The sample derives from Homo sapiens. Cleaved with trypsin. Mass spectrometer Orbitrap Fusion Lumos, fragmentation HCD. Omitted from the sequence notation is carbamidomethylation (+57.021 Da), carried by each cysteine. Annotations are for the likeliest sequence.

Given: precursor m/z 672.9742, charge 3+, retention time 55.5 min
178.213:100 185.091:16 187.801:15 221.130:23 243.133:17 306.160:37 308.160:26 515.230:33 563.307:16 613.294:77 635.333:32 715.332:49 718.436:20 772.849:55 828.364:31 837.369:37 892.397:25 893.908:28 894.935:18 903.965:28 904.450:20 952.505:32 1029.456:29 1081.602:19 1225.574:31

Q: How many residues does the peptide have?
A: The peptide has 17 residues.

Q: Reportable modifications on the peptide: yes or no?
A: Yes, specifically a diglycine remnant of ubiquitin on K13.

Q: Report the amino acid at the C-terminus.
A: That is arginine (R).

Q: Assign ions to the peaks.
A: y2 +MR at 306.160, y7 at 892.397, y8 +H at 1029.456, y8^2 at 515.230, y10 +PV at 1225.574, y10^2 at 613.294, y12^2 +GF at 715.332, y13^2 +D at 772.849, y14^2 +E at 837.369, y15^2 +L at 893.908, y14-H2O^2 at 828.364, internal-LE at 243.133

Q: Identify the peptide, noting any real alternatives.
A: ETLEDGFPVHDGK[GG]GDMR
Match confidence: 99%
Other candidates: nothing close

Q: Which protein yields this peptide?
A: Heme oxygenase 2 (HMOX2, P30519), residues 247 to 263.

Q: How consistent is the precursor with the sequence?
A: The error is 0.0 ppm relative to the theoretical m/z of 672.9742.

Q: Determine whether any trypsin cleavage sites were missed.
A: No.